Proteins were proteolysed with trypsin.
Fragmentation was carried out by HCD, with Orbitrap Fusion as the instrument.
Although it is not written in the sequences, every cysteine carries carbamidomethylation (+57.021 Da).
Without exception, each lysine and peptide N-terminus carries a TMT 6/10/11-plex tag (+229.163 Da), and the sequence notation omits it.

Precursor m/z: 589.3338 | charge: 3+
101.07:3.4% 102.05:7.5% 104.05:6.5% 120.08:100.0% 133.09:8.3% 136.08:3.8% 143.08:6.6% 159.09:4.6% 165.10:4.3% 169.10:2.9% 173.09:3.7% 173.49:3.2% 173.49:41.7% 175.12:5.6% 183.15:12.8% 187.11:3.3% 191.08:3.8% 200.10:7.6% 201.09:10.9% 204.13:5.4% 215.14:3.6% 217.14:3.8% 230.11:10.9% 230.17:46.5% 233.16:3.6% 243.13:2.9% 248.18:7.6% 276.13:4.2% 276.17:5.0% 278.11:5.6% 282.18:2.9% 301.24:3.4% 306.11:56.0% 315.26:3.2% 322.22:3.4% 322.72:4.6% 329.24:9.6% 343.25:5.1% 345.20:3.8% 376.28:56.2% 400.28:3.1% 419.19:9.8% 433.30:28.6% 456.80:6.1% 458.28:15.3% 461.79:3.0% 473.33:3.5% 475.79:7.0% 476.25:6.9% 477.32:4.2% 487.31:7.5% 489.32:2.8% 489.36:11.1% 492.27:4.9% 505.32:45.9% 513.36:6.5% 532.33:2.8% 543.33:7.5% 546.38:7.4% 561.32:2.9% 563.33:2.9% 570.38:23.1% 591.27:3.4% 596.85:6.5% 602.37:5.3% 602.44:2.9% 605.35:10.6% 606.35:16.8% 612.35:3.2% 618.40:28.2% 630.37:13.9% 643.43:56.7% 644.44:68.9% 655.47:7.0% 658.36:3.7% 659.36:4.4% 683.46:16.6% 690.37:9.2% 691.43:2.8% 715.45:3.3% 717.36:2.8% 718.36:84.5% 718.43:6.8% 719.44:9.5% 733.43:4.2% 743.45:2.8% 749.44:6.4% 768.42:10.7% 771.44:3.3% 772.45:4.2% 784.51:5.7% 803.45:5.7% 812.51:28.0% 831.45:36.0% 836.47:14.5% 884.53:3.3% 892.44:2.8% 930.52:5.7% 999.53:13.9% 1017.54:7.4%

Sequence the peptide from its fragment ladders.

The precursor m/z of 589.3338 at charge 3+ translates to a neutral mass of 1764.980 Da.

y ions read from the C-terminal end; the starting point is water plus a proton (19.018):
y1 376.28: +357.26 = K(+229.16)
y2 505.32: +129.04 = E
y3 618.40: +113.08 = L/I
y4 749.44: +131.04 = M
y5 836.47: +87.03 = S
Beyond the last y ion, up to the whole peptide (MH+): 929.52 = a stretch of undetermined residues

b series from the N-terminal end, starting value H+ (1.007):
b1 329.24: +328.23 = V with the terminal +229.16
b2 458.28: +129.04 = E
b4 718.36: +260.08 = a gap, perhaps E + M
b5 831.45: +113.09 = L/I
b6 930.52: +99.07 = V
b7 1017.54: +87.02 = S

So far the sequence reads VE[gap 260.08]LVSMLEK, with masses in place of the unread parts. Leu and Ile weigh the same, so both are written L.

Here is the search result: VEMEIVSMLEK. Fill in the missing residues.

260.08: ME, 260.083 by calculation
The peptide's calculated mass is 1764.977 Da.

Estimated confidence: 99%
Marked peaks:
102.05  imm(E)
104.05  imm(M)
230.17  intact tag
301.24  a1
329.24  b1
376.28  y1
458.28  b2
487.31  y2-H2O
505.32  y2
561.32  a3
618.40  y3
690.37  a4
718.36  b4
749.44  y4
803.45  a5
831.45  b5
836.47  y5
930.52  b6
999.53  b7-H2O
1017.54  b7